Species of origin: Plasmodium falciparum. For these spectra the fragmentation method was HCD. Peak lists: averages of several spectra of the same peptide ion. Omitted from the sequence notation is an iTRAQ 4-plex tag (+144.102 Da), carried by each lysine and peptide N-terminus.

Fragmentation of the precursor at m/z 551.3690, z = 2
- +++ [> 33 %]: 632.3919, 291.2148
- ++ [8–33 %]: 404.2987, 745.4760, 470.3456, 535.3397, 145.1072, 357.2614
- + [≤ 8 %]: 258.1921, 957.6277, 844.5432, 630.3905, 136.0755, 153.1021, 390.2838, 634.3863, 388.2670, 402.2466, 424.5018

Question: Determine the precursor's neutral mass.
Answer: Subtract 1.00728 from the m/z and multiply the result by 2: 1100.723 Da.

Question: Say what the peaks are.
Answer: y1 +K at 291.2148; y2 +I at 404.2987; y3 +M at 535.3397; y4 +P at 632.3919; y5 +L at 745.4760; y6 +V at 844.5432; b1 +L at 258.1921; b2 +V at 357.2614; b3 +L at 470.3456; intact tag at 145.1072

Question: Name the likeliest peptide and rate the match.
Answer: LVLPMIK (0.99)

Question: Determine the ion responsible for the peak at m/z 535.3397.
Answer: m/z 535.3397 represents y3, namely the last 3 residues (MIK), charge 1+.